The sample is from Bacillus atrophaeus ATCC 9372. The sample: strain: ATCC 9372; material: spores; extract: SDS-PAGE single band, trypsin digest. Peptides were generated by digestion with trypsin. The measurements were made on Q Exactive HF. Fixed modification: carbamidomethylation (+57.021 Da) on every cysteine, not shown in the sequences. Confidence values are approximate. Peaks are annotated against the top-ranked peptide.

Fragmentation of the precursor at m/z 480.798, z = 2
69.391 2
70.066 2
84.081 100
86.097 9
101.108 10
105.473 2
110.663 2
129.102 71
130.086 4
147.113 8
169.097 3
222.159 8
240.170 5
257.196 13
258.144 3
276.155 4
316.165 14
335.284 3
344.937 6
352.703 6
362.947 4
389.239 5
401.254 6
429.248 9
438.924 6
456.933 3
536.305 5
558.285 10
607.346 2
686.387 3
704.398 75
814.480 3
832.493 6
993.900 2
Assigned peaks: 147.113 (y1 +K), 276.155 (y2 +E), 389.239 (y3 +L), 536.305 (y4 +F), 607.346 (y5 +A), 704.398 (y6 +P), 352.703 (y6(2+)), 832.493 (y7 +K), 257.196 (b2 +KK), 814.480 (b7), 129.102 (y1-18), 130.086 (y1-17), 258.144 (y2-18), 686.387 (y6-18), 240.170 (b2-17), 101.108 (a1), 316.165 (internal PAF), 429.248 (internal PAFL), 70.066 (imm(P)), 84.081 (imm(K-17)), 86.097 (imm(L/I))
Candidate peptides:
  KKPAFLEK: 99%
Modified residues: none
Theoretical neutral mass: 959.5804 Da
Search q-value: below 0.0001
Protein's organism: Bacillus atrophaeus
Order not fixed by the main ion series: none